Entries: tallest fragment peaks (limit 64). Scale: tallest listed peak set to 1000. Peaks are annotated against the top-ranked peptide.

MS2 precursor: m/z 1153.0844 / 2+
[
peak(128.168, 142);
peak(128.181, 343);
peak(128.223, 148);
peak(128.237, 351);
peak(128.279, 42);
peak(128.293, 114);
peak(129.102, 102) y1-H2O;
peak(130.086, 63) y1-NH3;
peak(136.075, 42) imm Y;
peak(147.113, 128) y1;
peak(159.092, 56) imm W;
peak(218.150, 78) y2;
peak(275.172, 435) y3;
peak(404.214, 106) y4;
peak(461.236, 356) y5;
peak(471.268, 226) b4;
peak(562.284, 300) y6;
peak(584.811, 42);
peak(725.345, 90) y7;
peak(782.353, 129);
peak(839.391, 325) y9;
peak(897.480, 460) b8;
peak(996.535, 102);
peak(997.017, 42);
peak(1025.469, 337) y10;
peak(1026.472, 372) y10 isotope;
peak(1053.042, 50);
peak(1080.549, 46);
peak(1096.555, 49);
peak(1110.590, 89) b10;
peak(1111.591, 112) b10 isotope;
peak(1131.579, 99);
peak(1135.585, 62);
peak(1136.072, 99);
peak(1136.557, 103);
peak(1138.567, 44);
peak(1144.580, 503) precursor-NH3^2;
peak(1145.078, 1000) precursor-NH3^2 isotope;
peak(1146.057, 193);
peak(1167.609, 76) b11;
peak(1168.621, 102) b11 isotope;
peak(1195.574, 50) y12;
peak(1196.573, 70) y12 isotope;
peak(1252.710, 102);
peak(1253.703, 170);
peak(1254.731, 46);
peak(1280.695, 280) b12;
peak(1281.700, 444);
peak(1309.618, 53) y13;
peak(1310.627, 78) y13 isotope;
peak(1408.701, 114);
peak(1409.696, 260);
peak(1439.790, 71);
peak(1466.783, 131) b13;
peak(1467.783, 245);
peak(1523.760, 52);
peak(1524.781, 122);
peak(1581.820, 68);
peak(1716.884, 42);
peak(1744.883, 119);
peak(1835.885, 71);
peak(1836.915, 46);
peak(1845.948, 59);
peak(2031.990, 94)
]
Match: NSIRPTLDVNGIWGGYTGEGAK
Chance of being right: 0.99
Modified residues: none; Calculated mass: 2304.1499 Da; Bonds covered: 14 of 21; Protein match: Beta-Ala-His dipeptidase (Celly_1612, F0RA92); Residues: 298-319; Species: Cellulophaga lytica; Measured neutral mass: 2304.154 Da; Residues whose order the peaks leave open: N1-R4, P5-D8

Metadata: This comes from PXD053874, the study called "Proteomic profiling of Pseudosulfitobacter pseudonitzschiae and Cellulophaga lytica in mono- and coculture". The study covers Cellulophaga lytica and Pseudosulfitobacter pseudonitzschiae. The sample: material: cells from agar colonies; medium: RMAR agar (1.2% agar). Proteins were proteolysed with trypsin. These are HCD spectra acquired on Orbitrap Exploris 480.